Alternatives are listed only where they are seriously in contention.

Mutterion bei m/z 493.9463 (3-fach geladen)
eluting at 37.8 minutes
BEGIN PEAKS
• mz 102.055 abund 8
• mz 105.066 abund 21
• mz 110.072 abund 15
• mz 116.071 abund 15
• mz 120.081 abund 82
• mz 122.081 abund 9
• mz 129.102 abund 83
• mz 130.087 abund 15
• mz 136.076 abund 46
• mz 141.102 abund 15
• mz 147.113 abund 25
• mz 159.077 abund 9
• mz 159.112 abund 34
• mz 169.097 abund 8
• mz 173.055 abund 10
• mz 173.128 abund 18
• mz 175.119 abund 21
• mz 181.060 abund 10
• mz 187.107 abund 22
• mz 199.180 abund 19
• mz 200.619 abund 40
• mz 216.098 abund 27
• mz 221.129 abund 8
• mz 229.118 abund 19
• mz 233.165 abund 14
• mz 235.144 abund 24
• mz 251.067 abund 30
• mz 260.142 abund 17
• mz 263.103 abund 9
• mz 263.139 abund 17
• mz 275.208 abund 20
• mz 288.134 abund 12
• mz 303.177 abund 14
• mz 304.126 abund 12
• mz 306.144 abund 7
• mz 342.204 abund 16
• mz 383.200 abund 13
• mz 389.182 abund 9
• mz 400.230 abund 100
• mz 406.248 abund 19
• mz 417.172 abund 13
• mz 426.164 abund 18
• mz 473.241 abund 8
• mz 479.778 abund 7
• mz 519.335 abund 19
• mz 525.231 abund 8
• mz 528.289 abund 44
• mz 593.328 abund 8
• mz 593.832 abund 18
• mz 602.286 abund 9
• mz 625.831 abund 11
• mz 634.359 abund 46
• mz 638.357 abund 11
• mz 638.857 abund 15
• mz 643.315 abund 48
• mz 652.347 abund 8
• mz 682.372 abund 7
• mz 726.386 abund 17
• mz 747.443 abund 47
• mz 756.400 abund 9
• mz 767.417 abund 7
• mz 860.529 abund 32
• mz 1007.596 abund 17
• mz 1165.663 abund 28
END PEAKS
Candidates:
#1 VSQGTFLIDIMKK 0.99
Modifications: none | Formula: C67H114N16O19S | Theoretical neutral mass: 1478.8167 Da | Error: +0.3 ppm | Order not shown by the fragments: V1-S2, G4-T5
Interpreted peaks: y1 147.113 | y2 275.208 | y3 406.248 | y4 519.335 | y5 634.359 | y6 747.443 | y7 860.529 | y8 1007.596 | y10 1165.663 | b2 187.107 | y1-H2O 129.102 | y1-NH3 130.087 | y11-H2O(2+) 638.357 | y11-NH3(2+) 638.857 | y12-NH3(2+) 682.372 | b2-H2O 169.097 | a2 159.112 | internal GTF-H2O 288.134 | internal GTF 306.144 | internal LID 342.204 | internal IDIM 473.241 | imm F 120.081
Further peaks fit a co-eluting peptide: VYFDISIDGAPAGR/3 at m/z 494.25, with y1 175.119 | b2 263.139 | y3 303.177 | y4 400.230 | b4 525.231 | y6 528.289 | y7 643.315 | y8 756.400

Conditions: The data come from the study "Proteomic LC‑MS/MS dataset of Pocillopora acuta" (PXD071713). Sample origin: Pocillopora acuta. Sample details: material: whole larvae (pool of 10); time: planula larva. The peptides result from digestion with trypsin. Instrument = Q Exactive HF; fragmentation = HCD.